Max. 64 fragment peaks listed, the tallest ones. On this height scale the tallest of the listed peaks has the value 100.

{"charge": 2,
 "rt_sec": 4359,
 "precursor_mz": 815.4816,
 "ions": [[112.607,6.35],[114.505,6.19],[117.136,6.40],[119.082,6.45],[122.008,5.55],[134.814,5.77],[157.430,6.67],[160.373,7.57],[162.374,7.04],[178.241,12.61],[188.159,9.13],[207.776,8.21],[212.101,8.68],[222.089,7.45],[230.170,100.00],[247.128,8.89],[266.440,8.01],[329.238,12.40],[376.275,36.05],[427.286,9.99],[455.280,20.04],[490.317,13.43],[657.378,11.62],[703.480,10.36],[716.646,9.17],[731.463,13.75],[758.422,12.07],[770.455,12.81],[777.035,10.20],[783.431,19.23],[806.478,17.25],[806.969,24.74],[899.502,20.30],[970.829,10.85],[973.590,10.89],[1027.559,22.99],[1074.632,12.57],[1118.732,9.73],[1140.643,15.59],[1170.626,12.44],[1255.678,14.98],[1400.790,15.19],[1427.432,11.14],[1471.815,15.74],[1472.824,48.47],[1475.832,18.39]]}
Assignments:
376.275 y1 +K[TMT6plex]
490.317 y2 +N
731.463 y4 +QL
973.590 y6 +LE
1074.632 y7 +T
455.280 b2 +[TMT6plex]-PQ
657.378 b4 +TT
770.455 b5 +L
899.502 b6 +E
1027.559 b7 +Q
1140.643 b8 +L
427.286 a2
806.478 prec-H2O^2+
806.969 prec-NH3^2+
230.170 whole tag
Best match: [TMT6plex]-PQTTLEQLNK[TMT6plex] (99%)
Modifications: a TMT 6/10/11-plex tag on the N-terminus and a TMT 6/10/11-plex tag on K10 | Molecular formula: C66[13C]8H126N16[15N]2O22 | Theoretical neutral mass: 1628.9503 Da | Error: -1.0 ppm | Intensity explained: 49% | Backbone bonds with an ion: 8 of 9 | Order not fixed by the main ion series: P1-Q2

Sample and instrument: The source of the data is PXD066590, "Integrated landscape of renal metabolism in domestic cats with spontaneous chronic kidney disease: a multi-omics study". The sample originates from Felis catus. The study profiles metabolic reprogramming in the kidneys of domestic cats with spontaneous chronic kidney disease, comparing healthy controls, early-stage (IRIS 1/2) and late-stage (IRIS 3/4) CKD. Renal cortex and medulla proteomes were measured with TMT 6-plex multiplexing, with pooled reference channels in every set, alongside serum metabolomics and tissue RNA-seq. Conditions of this sample: material: kidney cortex. The proteins had been digested by trypsin. Instrument: Orbitrap Fusion Lumos.